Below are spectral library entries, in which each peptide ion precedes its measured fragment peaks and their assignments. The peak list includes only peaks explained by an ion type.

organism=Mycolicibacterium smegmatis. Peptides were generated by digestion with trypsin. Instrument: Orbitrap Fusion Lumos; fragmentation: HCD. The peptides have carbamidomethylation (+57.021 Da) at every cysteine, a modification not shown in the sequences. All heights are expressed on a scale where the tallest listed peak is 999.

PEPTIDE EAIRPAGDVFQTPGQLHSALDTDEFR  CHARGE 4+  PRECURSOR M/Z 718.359
283.138 [266] internal-PGQ
322.185 [181] y2
451.228 [141] y3
470.274 [81] b4
528.776 [93] b10 2+
667.300 [216] y5
792.396 [334] b8-H2O
793.384 [933] y14 2+
793.881 [999] y14 2+ isotope
810.408 [662] b8
843.903 [298] y15 2+
844.407 [389] y15 2+ isotope
899.423 [434] b25 3+
909.474 [759] b9
966.447 [181] y8
981.467 [128] y17 2+
1053.479 [302] y9
1056.539 [299] b10
1190.536 [292] y10
Estimated probability: 99%

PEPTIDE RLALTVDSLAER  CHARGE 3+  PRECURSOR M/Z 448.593
158.092 [64] y1-NH3
173.128 [196] internal-TV-CO
175.118 [370] y1
201.122 [55] internal-TV
215.101 [84] internal-VD
269.178 [138] b5-H2O 2+
287.135 [51] y2-NH3
304.160 [177] y2
341.228 [221] b3
375.197 [789] y3
426.318 [148] a4
454.312 [456] b4
488.280 [321] y4
537.348 [818] b5-H2O
555.359 [924] b5
575.312 [717] y5
626.431 [175] a6
654.425 [218] b6
672.328 [274] y6-H2O
690.339 [999] y6
769.453 [260] b7
771.391 [56] y7-H2O
789.405 [80] y7
838.474 [159] b8-H2O
856.485 [128] b8
Estimated probability: 99%

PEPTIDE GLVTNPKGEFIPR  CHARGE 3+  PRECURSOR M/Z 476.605
143.117 [999] a2
171.112 [323] b2
175.118 [100] y1
201.122 [119] internal-VT
226.154 [324] internal-PK
272.170 [205] y2
472.270 [659] y8 2+
520.779 [142] y9-NH3 2+
529.291 [377] y9 2+
579.814 [659] y10 2+
620.344 [228] y11-H2O 2+
629.349 [986] y11 2+
718.384 [526] y6
846.485 [106] y7
943.531 [412] y8
Estimated probability: 99%